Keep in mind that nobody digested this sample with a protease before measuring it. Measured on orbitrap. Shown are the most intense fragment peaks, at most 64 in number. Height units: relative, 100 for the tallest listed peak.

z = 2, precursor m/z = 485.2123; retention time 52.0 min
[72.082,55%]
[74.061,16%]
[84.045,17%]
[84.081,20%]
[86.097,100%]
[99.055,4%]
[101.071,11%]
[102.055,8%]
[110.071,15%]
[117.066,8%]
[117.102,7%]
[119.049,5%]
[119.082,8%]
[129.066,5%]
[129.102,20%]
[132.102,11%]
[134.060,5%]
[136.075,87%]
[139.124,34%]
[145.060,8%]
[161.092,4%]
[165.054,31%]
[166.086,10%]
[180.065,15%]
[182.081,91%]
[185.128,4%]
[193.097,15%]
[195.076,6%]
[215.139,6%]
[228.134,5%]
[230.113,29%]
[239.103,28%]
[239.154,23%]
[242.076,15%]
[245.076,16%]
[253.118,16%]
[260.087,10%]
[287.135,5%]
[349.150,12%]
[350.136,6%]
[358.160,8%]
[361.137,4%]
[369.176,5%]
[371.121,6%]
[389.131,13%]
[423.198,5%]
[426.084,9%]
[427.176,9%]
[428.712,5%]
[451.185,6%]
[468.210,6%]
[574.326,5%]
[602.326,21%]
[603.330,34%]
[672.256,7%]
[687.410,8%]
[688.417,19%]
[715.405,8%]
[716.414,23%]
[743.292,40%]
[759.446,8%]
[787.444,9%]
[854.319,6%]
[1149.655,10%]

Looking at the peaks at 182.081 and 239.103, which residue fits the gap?
The distance between the peaks is 57.022, which fits the residue mass of glycine (G), 57.021.

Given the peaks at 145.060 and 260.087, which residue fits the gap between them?
The gap amounts to 115.027; the matching residue is aspartate (D) at residue mass 115.027.

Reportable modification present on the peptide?
No.

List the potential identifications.
* GSDELTQGY | almost certain, 99%

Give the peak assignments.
[(74.061, "immonium T"), (84.045, "immonium E-H2O"), (86.097, "immonium L/I"), (101.071, "immonium Q"), (102.055, "immonium E"), (117.066, "a2"), (136.075, "immonium Y"), (145.060, "b2"), (182.081, "y1"), (239.103, "y2"), (242.076, "b3-H2O"), (260.087, "b3"), (287.135, "internal TQG"), (349.150, "y3-H2O"), (350.136, "y3-NH3"), (358.160, "internal DEL"), (361.137, "a4"), (371.121, "b4-H2O"), (389.131, "b4"), (451.185, "y4-NH3"), (468.210, "y4")]

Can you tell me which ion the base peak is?
For m/z 86.097, the assignment is immonium L/I: the immonium ion of leucine or isoleucine.

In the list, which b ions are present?
b2, b3 and b4.

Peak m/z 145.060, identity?
m/z 145.060 is identified as b2, representing the first 2 residues (GS), charge 1+.